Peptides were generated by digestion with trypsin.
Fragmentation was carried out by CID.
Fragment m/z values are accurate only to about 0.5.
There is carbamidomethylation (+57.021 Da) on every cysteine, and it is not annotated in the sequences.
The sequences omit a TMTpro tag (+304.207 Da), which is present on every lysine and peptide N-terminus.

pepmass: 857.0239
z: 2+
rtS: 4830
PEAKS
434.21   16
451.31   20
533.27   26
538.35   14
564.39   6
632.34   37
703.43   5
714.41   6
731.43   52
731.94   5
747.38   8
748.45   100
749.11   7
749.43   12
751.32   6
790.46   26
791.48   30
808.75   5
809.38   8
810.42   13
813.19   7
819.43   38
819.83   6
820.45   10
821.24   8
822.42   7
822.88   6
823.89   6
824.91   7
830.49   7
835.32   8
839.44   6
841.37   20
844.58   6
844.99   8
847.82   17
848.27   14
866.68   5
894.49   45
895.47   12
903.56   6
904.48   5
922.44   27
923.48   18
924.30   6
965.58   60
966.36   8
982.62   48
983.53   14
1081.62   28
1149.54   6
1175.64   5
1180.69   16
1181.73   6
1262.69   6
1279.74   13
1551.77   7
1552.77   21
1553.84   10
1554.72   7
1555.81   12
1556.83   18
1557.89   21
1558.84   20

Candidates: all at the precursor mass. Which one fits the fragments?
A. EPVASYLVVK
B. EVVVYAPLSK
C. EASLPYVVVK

EVVVYAPLSK, option B. Matched b and y fragment ions: 4 for A, 16 for B and 6 for C.

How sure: very high, 99%
Assigned peaks:
mz,ion
451.31,y1
538.35,y2
748.45,y4
819.43,y5
982.62,y6
1081.62,y7
1180.69,y8
1279.74,y9
434.21,b1
533.27,b2
632.34,b3
731.43,b4
894.49,b5
965.58,b6
1175.64,b8
714.41,b4-17
703.43,a4
847.82,precursor-18^2+
895.47,b5 13C
983.53,y6 13C
1181.73,y8 13C